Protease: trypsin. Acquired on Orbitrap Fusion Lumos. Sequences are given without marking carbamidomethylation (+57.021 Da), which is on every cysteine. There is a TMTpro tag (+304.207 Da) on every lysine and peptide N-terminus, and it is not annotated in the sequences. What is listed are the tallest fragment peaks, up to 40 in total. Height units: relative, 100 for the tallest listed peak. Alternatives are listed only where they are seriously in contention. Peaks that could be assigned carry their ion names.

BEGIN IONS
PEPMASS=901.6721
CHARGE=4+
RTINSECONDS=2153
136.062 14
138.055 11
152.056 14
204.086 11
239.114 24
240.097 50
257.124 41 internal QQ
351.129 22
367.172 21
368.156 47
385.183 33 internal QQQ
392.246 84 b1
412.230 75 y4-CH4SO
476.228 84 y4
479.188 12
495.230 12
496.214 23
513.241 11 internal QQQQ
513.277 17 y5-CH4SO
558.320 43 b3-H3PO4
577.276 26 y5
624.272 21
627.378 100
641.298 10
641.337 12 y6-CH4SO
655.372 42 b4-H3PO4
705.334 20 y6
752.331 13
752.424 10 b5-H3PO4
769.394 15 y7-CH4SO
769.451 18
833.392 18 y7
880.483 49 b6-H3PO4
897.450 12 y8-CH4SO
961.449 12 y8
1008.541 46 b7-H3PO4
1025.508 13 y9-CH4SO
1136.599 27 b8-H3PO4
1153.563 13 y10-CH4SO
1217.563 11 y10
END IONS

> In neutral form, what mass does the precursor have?
That works out to 3602.659 Da: (m/z − 1.00728) × 4.

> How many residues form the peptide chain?
Length: 27 residues.

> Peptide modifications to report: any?
Yes, modified as follows: phosphorylation on S3 and oxidation on M26.

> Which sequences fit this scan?
SPS(ph)PPQQQQQQQQQQQQQQQQQTPGM(ox)R (almost certain)

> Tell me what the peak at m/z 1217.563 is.
The ion at m/z 1217.563 is y10, corresponding to the last 10 residues (QQQQQTPGMR), charge 1+.